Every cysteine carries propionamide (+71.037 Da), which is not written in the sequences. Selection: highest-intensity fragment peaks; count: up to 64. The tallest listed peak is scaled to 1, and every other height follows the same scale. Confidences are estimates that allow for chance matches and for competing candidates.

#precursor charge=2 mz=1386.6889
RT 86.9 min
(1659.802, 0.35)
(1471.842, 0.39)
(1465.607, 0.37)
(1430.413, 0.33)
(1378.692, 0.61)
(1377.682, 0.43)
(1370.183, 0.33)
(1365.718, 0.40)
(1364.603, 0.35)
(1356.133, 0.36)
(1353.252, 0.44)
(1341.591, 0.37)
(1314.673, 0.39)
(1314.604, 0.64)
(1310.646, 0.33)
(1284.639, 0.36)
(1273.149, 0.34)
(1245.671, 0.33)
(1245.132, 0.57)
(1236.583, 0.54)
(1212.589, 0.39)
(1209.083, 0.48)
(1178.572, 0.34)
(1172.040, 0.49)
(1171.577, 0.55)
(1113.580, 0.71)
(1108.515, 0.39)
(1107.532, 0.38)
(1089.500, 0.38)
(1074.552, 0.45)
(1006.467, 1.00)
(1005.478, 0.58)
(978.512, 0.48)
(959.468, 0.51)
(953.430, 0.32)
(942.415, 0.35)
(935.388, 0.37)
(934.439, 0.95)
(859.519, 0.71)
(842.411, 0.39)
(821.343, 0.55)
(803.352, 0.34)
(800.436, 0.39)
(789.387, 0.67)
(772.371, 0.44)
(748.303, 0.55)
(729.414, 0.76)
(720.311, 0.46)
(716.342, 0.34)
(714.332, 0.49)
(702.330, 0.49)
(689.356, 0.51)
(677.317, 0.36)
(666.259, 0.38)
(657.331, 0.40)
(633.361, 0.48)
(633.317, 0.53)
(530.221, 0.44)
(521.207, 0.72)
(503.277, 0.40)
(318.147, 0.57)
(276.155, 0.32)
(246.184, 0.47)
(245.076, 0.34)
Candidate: GDGPYSLVAVIN[Deamidated]SAQDAPSEAPTEVGVK
Assignment confidence: 35%
Could also be: GDGPYSLVAVINSAQ[Deamidated]DAPSEAPTEVGVK, probability 5%; none of these, probability 60%
Fragment assignments (top candidate): 729.414 y(7), 1113.580 y(11), 789.387 b(8), 959.468 b(10), 246.184 y(2), 1377.682 precursor-H2O(2+), 800.436 y(8), 842.411 b(9)-H2O, 1659.802 b(17)

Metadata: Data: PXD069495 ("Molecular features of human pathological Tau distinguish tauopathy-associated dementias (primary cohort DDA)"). Species sampled: Homo sapiens. The sample: material: cerebral cortex; clinical group: chronic traumatic encephalopathy; extract: sarkosyl-insoluble fraction. The protein sample was treated with trypsin for digestion. Instrument for these spectra: timsTOF Pro.